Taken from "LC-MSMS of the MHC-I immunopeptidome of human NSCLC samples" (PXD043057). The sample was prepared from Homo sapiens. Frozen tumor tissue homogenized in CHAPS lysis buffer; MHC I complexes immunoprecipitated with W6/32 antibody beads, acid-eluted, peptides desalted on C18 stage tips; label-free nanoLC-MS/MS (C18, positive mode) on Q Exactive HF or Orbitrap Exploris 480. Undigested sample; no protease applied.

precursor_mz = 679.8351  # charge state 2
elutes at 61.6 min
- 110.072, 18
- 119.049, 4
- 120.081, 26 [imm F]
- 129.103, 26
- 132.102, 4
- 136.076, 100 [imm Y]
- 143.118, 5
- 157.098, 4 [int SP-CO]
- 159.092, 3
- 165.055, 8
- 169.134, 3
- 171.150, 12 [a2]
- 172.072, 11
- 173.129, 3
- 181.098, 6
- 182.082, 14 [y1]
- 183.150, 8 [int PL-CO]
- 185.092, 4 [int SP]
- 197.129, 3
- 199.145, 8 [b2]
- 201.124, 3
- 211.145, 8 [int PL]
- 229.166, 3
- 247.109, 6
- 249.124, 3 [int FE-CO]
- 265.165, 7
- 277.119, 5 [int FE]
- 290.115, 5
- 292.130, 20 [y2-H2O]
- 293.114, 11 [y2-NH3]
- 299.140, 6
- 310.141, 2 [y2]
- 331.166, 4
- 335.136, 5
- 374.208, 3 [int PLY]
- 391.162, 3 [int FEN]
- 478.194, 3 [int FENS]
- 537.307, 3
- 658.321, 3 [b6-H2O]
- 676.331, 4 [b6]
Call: VVFENSPLYQY [high, 90%]
PTMs: none
Chemical formula: C65H91N13O19
Precursor mass error: +0.2 ppm
Share of listed intensity explained: 64%
Bond coverage: 4 of 10
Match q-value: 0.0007
Protein: Vezatin (VEZT, Q9HBM0)
Protein positions: 9-19
Species: Homo sapiens
Order not fixed by the main ion series: F3-S6, P7-Y9